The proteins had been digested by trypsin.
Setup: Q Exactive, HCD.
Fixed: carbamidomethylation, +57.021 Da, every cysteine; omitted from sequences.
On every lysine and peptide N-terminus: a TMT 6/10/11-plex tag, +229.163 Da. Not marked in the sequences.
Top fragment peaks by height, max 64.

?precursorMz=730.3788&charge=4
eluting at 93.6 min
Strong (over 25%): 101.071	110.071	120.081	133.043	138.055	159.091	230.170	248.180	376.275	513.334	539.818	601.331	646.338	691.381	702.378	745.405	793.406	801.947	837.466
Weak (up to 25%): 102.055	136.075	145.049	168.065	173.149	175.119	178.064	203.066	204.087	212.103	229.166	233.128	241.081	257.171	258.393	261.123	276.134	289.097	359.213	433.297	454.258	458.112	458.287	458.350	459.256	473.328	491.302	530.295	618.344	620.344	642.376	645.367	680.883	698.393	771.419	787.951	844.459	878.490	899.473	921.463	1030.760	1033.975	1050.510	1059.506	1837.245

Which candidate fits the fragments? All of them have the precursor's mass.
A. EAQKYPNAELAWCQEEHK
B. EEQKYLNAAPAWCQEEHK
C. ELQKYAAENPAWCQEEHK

Candidate A. A count of matched b and y ions gives 15 for A, 10 for B and 10 for C.

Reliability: almost certain, 99%
Assignments: imm Q 101.071, imm E 102.055, imm H 110.071, imm C(cam) 133.043, imm Y 136.075, imm W 159.091, tag ion 230.170, y(2)(2+) 257.171, b(1) 359.213, y(1) 376.275, b(4)(2+) 458.287, y(2) 513.334, b(5)(2+) 539.818, y(3) 642.376, b(7)(2+) 645.367, b(8)(2+) 680.883, b(9)(2+) 745.405, y(4) 771.419, b(10)(2+) 801.947, b(11)(2+) 837.466, y(5) 899.473, y(6) 1059.506